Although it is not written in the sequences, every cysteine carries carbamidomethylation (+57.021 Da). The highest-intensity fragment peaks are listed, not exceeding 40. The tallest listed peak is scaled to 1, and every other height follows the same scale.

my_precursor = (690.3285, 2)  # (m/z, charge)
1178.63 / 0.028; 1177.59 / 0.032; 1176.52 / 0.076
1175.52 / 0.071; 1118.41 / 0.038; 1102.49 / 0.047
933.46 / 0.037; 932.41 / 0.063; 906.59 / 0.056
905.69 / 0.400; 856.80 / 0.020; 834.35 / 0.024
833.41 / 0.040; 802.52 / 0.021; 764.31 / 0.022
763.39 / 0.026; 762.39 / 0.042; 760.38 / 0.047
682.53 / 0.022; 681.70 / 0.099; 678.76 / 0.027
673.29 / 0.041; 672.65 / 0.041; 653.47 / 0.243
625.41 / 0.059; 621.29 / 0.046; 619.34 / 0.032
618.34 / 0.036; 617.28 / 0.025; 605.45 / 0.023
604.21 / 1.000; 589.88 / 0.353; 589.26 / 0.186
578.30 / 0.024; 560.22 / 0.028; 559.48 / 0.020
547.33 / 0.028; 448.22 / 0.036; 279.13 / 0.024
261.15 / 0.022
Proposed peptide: SDPDYLAAVDKW
Match confidence: 0.99
Elemental formula: C63H90N14O21
Calculated monoisotopic mass: 1378.6405 Da
Explained intensity: 20%
Cleavages seen: 6 of 11
Source protein: Beta-galactosidase (GLB1, P16278)
Taxon: Homo sapiens
Measured neutral mass: 1378.642 Da
Termini: one end was not made by the enzyme
Residues whose order the peaks leave open: S1-D2, P3-Y5, L6-A7, D10-K11
Fragment assignments: 448.22 -> y3 | 547.33 -> y4 | 560.22 -> b5-H2O | 578.30 -> b5 | 589.26 -> y10²⁺ | 618.34 -> y5 | 673.29 -> b6-H2O | 762.39 -> b7 | 763.39 -> b7 isotope | 802.52 -> y7 | 833.41 -> b8 | 834.35 -> b8 isotope | 932.41 -> b9 | 933.46 -> b9 isotope | 1175.52 -> b11

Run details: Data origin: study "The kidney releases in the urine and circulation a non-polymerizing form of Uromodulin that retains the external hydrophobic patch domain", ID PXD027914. The sample was sourced from Homo sapiens. Sample conditions: method: Orbitrap Fusion Lumos, chymotrypsin digest, CID. Protease used: chymotrypsin. The fragments were produced by CID. Fragment masses are of low resolution, good to about 0.5 m/z.